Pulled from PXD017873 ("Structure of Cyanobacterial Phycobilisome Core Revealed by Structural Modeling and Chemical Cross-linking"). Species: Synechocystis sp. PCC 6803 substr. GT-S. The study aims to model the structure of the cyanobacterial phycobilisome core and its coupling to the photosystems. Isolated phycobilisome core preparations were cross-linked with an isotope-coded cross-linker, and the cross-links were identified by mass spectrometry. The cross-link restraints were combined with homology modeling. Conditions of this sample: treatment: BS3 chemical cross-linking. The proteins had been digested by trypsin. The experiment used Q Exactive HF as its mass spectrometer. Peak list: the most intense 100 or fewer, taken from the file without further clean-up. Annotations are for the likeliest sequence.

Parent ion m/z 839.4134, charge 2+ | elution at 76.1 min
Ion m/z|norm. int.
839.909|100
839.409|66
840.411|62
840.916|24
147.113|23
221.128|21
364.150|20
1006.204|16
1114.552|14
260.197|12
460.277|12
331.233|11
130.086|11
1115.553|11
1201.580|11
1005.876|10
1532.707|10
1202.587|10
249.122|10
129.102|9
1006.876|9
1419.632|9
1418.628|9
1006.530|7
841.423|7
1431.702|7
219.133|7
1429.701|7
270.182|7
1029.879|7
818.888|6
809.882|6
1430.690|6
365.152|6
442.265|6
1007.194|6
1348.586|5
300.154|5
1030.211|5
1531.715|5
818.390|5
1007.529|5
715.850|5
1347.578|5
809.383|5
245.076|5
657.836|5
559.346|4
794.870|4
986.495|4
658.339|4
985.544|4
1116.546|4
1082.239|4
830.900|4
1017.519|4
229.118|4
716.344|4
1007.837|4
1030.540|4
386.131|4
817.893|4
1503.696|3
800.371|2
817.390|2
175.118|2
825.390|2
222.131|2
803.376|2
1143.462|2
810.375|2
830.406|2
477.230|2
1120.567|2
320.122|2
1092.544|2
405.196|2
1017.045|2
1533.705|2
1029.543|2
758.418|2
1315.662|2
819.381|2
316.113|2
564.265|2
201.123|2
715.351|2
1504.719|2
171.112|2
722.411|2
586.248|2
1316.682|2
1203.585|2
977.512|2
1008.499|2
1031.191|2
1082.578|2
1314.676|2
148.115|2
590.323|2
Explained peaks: none made
Match: unassigned